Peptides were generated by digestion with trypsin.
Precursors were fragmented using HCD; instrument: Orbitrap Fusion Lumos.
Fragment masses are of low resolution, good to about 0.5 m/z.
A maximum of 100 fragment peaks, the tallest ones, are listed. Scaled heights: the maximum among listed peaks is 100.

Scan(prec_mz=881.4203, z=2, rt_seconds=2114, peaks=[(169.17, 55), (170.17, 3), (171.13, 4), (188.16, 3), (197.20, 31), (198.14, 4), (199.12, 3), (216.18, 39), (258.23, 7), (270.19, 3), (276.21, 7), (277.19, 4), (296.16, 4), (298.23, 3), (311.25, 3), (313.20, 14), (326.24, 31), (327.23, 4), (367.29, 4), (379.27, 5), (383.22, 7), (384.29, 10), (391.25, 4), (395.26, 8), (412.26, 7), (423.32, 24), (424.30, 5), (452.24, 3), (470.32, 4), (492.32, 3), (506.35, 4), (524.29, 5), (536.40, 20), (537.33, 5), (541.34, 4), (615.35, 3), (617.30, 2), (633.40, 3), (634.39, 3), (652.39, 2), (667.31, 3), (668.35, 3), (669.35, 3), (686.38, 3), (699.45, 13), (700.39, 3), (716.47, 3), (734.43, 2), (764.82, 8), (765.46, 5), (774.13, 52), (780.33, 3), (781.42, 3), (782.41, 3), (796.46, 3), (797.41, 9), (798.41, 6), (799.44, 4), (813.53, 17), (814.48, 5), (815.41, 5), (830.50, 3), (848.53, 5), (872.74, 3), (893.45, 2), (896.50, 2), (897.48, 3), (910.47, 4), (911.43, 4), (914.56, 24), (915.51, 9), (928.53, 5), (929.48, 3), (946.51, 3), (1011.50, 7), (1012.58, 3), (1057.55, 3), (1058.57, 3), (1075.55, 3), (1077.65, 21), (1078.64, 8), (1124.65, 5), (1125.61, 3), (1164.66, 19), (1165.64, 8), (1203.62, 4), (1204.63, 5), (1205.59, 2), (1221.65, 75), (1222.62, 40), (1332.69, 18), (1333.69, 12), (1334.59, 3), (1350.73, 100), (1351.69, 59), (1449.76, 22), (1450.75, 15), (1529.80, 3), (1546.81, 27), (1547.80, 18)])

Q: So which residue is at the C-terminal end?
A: It is lysine (K).

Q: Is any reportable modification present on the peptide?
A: Nope.

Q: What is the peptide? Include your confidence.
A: TNPVEGSYTNYLFEK
Match confidence: secure
Other contenders: nothing close

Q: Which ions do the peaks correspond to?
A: a2 188.16; b2 216.18; y2-H2O 258.23; y2 276.21; b3-NH3 296.16; b3 313.20; a4 384.29; b4-NH3 395.26; b4 412.26; y3 423.32; y3 iso1 424.30; b5-NH3 524.29; y4 536.40; y4 iso1 537.33; b5 541.34; b7-NH3 668.35; y5 699.45; y5 iso1 700.39; y13(2+) 774.13; y6-NH3 796.46; y6 813.53; y6 iso1 814.48; b8-H2O 830.50; b8 848.53; y7-H2O 896.50; y7-NH3 897.48; y7 914.56; y7 iso1 915.51; y8 1077.65; y8 iso1 1078.64; y9 1164.66; y9 iso1 1165.64; y10-H2O 1203.62; y10-NH3 1204.63; y10-NH3 iso1 1205.59; y10 1221.65; y10 iso1 1222.62; y11-H2O 1332.69; y11 1350.73; y11 iso1 1351.69; y12 1449.76; y12 iso1 1450.75; y13-NH3 1529.80; y13 1546.81; y13 iso1 1547.80

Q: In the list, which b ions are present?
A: b2, b3, b4, b5 and b8.